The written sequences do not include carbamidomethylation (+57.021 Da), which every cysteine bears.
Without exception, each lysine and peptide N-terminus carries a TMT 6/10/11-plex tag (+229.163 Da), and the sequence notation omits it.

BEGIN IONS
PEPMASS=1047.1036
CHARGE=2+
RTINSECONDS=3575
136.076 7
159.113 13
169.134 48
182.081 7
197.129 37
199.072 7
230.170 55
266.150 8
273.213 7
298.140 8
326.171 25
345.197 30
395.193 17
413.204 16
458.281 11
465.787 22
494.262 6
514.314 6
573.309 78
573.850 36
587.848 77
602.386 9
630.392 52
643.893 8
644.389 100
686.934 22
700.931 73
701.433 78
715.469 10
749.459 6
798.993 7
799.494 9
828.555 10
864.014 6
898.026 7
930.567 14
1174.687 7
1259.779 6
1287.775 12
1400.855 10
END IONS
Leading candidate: DLDKPFLLPVESVY (firm, 99%)
Formula: C94[13C]8H159N17[15N]2O27
Theoretical neutral mass: 2092.1862 Da
Precursor error: +3.1 ppm
Intensity explained: 60%
Backbone bonds with an ion: 10 of 13
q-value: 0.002
Organism: Mus musculus
Observed mass: 2092.193 Da
Order not fixed by the main ion series: P5-F6, E11-V13
Identified fragments: y1 (182.08) | b1 (345.20) | b2 (458.28) | b3 (573.31) | b4 (930.57) | b6 (1174.69) | b7 (1287.78) | b7^2 (644.39) | b8 (1400.86) | b8^2 (700.93) | b9^2 (749.46) | b10^2 (798.99) | b12-H2O^2 (898.03) | a7 (1259.78) | internal PVE (326.17) | internal PVES (413.20) | internal KPF (602.39) | internal KPFL (715.47) | Y immonium (136.08) | intact tag (230.17) | b8^2 13C (701.43) | b10^2 13C (799.49)

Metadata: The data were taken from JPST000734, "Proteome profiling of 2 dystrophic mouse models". The sample was obtained from Mus musculus. The sample: strain: C57BL/6 background; material: tibialis anterior muscle; health: mixed: healthy and Duchenne muscular dystrophy models; multiplexed genotypes: wild type, mdx, mdx52 (3 mice each); fraction: IEF fraction 13. Digestion enzyme: trypsin. MS2 spectra: HCD, acquired on Q Exactive.